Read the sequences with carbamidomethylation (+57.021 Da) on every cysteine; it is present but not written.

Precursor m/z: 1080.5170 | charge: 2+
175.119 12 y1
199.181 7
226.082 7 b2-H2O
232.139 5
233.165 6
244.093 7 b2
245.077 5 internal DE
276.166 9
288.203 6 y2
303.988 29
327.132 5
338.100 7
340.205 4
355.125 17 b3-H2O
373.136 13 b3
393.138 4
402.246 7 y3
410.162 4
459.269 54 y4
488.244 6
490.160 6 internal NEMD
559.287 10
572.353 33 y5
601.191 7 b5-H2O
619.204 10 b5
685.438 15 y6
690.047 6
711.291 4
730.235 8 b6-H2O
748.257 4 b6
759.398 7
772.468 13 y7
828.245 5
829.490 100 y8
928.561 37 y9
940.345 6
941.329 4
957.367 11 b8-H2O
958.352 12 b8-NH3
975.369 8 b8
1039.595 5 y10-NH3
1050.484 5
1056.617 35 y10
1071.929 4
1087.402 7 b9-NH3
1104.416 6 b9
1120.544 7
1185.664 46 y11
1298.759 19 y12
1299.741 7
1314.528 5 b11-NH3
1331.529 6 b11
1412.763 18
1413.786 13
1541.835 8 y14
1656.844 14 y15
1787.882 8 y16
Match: ENEMDENLEQVGSIIGNLR - 0.99
Mods: none | Calculated monoisotopic mass: 2159.0165 Da | Precursor mass error: +1.4 ppm | Intensity explained: 75% | From protein: Synaptosomal-associated protein 25-B (snap25b, Q6PC54) | Protein positions: 140-158 | Taxon: Danio rerio | Residues the ladder does not order: E1-N2

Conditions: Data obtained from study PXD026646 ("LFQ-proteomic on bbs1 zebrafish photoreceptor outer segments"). Organism: Danio rerio. Protein digestion was performed with trypsin. How were the spectra acquired? On Q Exactive HF, using HCD.